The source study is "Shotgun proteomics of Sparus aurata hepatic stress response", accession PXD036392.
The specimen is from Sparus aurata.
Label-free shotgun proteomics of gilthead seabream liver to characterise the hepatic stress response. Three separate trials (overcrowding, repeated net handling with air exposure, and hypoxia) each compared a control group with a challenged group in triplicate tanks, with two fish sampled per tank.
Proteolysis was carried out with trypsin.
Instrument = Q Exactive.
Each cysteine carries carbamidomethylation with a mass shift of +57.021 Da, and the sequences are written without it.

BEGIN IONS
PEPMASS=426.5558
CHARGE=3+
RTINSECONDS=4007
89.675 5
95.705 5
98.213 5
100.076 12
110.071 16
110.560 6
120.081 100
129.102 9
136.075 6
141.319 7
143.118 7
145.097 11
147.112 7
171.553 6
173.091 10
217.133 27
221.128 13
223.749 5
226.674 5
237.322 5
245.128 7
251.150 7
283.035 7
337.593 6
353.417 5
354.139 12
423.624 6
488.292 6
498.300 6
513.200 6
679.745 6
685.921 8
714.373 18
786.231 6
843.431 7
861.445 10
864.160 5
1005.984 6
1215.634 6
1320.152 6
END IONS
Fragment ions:
110.071 → immonium H
120.081 → immonium F
129.102 → y1-18
145.097 → a2
147.112 → y1
173.091 → b2
217.133 → int(FP-28)
245.128 → int(FP)
251.150 → int(HL)
354.139 → int(SEH)
498.300 → y4
714.373 → y6
843.431 → y7-18
861.445 → y7
Proposed sequence: ATFPFSEHLTK, probability 99%
Modifications: none | Calculated mass: 1276.6452 Da | Intensity explained: 60% | Bonds covered: 5 of 10 | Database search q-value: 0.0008 | Source protein: Microsomal triglyceride transfer protein (MTTP, A0A671WSL7) | Location: 870-880 | Taxon: Sparus aurata